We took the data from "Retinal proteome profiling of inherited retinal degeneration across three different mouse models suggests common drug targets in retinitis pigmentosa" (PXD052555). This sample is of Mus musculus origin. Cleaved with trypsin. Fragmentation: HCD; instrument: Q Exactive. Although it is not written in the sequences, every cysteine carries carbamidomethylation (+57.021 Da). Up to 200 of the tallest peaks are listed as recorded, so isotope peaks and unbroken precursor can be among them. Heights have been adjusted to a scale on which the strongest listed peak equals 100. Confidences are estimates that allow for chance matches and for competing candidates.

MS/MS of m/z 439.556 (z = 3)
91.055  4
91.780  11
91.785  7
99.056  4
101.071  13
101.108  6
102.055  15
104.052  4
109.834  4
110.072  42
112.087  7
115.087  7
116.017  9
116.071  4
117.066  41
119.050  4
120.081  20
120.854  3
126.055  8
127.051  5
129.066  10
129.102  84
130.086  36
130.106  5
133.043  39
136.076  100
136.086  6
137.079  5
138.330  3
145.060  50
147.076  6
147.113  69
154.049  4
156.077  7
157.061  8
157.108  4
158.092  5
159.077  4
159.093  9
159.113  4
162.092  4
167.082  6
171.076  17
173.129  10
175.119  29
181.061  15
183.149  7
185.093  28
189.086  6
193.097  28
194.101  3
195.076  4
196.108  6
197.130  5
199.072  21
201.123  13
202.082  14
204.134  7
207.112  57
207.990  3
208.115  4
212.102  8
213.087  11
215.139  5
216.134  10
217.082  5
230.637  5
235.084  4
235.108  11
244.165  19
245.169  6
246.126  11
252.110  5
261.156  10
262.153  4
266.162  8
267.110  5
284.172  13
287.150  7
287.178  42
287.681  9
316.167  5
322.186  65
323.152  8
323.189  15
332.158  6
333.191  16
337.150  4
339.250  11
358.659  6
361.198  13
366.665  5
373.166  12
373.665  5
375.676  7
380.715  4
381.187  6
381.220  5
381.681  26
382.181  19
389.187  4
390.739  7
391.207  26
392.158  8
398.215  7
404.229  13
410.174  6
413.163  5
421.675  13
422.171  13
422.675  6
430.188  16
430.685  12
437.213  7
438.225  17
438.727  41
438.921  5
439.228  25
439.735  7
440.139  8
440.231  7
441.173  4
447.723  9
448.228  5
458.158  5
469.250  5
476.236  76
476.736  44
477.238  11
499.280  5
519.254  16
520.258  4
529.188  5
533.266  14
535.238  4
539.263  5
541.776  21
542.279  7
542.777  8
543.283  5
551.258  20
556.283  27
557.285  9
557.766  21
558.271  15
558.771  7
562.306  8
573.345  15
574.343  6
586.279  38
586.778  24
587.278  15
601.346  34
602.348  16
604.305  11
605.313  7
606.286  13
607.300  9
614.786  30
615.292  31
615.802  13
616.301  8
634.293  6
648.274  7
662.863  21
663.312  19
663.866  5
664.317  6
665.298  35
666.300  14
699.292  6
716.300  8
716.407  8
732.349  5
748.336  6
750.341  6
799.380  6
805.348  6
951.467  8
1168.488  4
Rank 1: SFRPICSANHK (99%)
Modifications: only the fixed ones
Calculated monoisotopic mass: 1315.6455 Da
Observed mass: 1315.646 Da
Stretches of unproven order: S1-F2, P4-I5
Assignments:
  101.108 immonium K
  110.072 immonium H
  112.087 immonium R-17
  120.081 immonium F
  129.102 y1-18
  130.086 y1-17
  130.106 y1-18 13C
  133.043 immonium C(cam)
  147.113 y1
  196.108 b3^2
  207.112 a2
  208.115 a2 13C
  235.108 b2
  266.162 y2-18
  284.172 y2
  358.659 y6^2
  381.187 b6^2
  391.207 b3
  398.215 y3
  469.250 y4
  533.266 y9-17^2
  539.263 y5-17
  541.776 y9^2
  542.279 y9^2 13C
  542.777 y9^2 13C2
  543.283 y9^2 13C3
  556.283 y5
  557.285 y5 13C
  601.346 b5
  602.348 b5 13C
  699.292 y6-17